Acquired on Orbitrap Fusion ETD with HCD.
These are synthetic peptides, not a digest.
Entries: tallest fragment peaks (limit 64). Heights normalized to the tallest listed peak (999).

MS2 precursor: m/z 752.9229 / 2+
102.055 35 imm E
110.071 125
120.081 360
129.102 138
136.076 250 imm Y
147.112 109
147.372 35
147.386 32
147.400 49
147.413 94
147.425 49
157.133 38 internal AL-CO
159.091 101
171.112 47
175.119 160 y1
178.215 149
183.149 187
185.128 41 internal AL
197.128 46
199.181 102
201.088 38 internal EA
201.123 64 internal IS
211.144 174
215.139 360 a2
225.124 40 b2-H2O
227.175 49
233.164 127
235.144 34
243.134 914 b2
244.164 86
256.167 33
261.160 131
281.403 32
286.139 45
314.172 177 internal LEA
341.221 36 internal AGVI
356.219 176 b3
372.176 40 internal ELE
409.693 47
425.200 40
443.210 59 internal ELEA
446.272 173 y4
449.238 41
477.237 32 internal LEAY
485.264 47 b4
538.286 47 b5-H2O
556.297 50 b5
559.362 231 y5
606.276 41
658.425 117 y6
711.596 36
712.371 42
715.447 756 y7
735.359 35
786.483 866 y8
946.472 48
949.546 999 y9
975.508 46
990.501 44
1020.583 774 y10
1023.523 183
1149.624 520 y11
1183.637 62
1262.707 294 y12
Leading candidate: LELEAYAGVISALR
Estimated confidence: 99%
Mods: none
Formula: C68H113N17O21
Precursor error: +1.0 ppm
Matched intensity: 71%
Order taken from the database: L1-E2, S11-L13